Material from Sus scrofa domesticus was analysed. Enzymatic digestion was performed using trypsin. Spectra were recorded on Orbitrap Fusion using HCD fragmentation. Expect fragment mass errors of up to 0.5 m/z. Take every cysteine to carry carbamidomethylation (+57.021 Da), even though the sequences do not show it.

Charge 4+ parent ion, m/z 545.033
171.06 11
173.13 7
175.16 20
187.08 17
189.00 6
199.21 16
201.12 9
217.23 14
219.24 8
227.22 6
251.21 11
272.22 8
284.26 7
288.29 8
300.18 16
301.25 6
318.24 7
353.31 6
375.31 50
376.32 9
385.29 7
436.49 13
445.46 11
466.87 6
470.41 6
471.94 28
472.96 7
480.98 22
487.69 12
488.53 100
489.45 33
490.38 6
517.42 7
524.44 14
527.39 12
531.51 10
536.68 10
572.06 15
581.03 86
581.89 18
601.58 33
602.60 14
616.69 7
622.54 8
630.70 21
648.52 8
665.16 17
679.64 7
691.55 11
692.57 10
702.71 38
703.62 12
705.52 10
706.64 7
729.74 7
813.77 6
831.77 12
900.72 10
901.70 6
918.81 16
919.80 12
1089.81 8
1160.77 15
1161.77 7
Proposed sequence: IHEHMGPSAEAVSETLLSLR (firm)
Calculated mass: 2176.0947 Da; Matched intensity: 65%; Bonds covered: 16 of 19; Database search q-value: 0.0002; Neutral mass: 2176.103 Da
Peak assignments:
171.06 11 n/a
173.13 7 n/a
175.16 20 y1
187.08 17 n/a
189.00 6 n/a
199.21 16 n/a
201.12 9 n/a
217.23 14 n/a
219.24 8 n/a
227.22 6 n/a
251.21 11 b2
272.22 8 n/a
284.26 7 n/a
288.29 8 y2
300.18 16 n/a
301.25 6 n/a
318.24 7 n/a
353.31 6 b6++
375.31 50 y3
376.32 9 y3 M+1
385.29 7 n/a
436.49 13 n/a
445.46 11 b8++
466.87 6 n/a
470.41 6 y4-H2O
471.94 28 n/a
472.96 7 n/a
480.98 22 b9++
487.69 12 n/a
488.53 100 y4
489.45 33 y4 M+1
490.38 6 n/a
517.42 7 b4
524.44 14 n/a
527.39 12 n/a
531.51 10 n/a
536.68 10 n/a
572.06 15 b11-H2O++
581.03 86 b11++
581.89 18 n/a
601.58 33 y5
602.60 14 y5 M+1
616.69 7 n/a
622.54 8 n/a
630.70 21 b12++
648.52 8 b5
665.16 17 b13-H2O++
679.64 7 y13-H2O++
691.55 11 n/a
692.57 10 n/a
702.71 38 y6
703.62 12 y6 M+1
705.52 10 b6
706.64 7 n/a
729.74 7 b14-H2O++
813.77 6 y7-H2O
831.77 12 y7
900.72 10 y8-H2O
901.70 6 n/a
918.81 16 y8
919.80 12 n/a
1089.81 8 b10
1160.77 15 b11
1161.77 7 b11 M+1